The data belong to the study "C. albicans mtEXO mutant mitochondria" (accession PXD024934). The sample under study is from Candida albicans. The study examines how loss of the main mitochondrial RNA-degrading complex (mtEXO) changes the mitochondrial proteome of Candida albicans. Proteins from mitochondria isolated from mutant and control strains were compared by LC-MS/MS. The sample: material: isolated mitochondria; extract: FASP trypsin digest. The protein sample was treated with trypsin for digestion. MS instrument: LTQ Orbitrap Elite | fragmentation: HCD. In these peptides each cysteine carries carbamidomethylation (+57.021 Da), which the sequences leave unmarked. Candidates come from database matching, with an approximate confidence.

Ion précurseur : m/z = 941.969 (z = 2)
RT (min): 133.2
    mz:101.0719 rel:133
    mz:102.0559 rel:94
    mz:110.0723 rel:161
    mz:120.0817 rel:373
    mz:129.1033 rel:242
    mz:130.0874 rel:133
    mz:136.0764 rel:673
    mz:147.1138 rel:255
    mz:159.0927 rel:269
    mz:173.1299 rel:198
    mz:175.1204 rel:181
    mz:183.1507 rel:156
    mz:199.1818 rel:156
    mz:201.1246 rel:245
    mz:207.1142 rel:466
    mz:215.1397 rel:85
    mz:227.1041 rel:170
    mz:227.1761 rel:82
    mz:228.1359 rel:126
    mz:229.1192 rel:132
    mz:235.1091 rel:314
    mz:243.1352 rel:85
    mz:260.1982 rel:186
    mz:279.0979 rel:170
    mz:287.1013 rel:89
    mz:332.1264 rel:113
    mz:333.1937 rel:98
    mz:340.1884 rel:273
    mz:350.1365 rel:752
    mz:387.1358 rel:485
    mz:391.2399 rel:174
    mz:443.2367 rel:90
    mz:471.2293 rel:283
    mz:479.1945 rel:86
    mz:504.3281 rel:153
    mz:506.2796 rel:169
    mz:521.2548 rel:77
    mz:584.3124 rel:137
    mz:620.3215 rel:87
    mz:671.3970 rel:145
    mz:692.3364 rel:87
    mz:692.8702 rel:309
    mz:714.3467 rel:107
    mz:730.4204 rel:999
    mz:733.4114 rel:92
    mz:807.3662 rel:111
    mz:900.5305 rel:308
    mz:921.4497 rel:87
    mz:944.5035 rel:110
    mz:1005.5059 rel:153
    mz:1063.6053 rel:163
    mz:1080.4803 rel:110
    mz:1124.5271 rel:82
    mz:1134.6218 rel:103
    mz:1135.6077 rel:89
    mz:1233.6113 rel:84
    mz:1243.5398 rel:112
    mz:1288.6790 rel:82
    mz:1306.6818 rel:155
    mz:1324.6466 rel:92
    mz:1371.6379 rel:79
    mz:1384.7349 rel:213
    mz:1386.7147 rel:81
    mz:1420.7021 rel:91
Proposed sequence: AYDLNGDAYGIPELMIK
Certainty: confident, 99%
Modifications: none; Elemental formula: C85H131N19O27S; Calculated mass: 1881.9183 Da; Bond coverage: 10 of 16; Observed mass: 1881.923 Da
Explained peaks: 730.4204 y6, 350.1365 b3, 136.0764 imm. Y, 207.1142 a2, 235.1091 b2, 900.5305 y8, 471.2293 internal PELM, 340.1884 internal IPE, 147.1138 y1, 201.1246 internal DL-CO, 129.1033 y1-H2O, 260.1982 y2, 391.2399 y3, 279.0979 internal YD, 227.1041 internal PE, 1306.6818 y12, 504.3281 y4, 584.3124 internal PELMI, 130.0874 y1-NH3, 229.1192 internal DL, 228.1359 internal LN, 332.1264 b3-H2O, 1134.6218 y10, 102.0559 imm. E, 287.1013 internal NGD, 215.1397 internal EL-CO, 243.1352 internal EL, 1288.6790 y12-H2O